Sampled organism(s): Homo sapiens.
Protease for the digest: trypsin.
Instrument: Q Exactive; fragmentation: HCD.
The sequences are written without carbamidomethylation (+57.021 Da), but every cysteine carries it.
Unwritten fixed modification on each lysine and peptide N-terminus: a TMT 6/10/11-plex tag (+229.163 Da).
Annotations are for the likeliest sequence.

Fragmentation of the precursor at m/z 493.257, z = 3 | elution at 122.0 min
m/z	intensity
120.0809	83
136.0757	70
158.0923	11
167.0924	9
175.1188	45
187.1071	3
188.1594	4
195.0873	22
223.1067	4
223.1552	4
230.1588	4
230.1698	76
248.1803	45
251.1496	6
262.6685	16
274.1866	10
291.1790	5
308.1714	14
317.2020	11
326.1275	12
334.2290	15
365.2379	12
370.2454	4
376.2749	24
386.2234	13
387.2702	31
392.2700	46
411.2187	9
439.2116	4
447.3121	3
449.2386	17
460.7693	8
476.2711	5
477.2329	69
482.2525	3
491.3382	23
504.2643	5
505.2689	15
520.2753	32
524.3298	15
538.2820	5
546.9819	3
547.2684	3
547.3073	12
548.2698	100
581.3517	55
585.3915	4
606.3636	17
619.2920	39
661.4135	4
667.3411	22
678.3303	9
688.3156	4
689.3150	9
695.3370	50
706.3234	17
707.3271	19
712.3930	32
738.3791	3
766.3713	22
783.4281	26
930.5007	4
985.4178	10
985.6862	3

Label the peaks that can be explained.
- y1, 175.1188
- y2, 274.1866
- y3, 387.2702
- y4, 524.3298
- y4++, 262.6685
- y5, 581.3517
- y5++, 291.1790
- y6, 712.3930
- y7, 783.4281
- y8, 930.5007
- b1, 317.2020
- b2, 477.2329
- b3, 548.2698
- b4, 695.3370
- b5, 766.3713
- y1-NH3, 158.0923
- y3-NH3, 370.2454
- a2, 449.2386
- a3, 520.2753
- a4, 667.3411
- a5, 738.3791
- internal GH-CO, 167.0924
- internal GH, 195.0873
- internal HL-CO, 223.1552
- internal HL, 251.1496
- internal GHL, 308.1714
- internal MGH, 326.1275
- internal MGHL, 439.2116
- Imm-F, 120.0809
- intact tag, 230.1698

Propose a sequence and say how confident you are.
SCAFAMGHLVR, probability 99%

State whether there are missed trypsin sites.
Missed cleavages: none.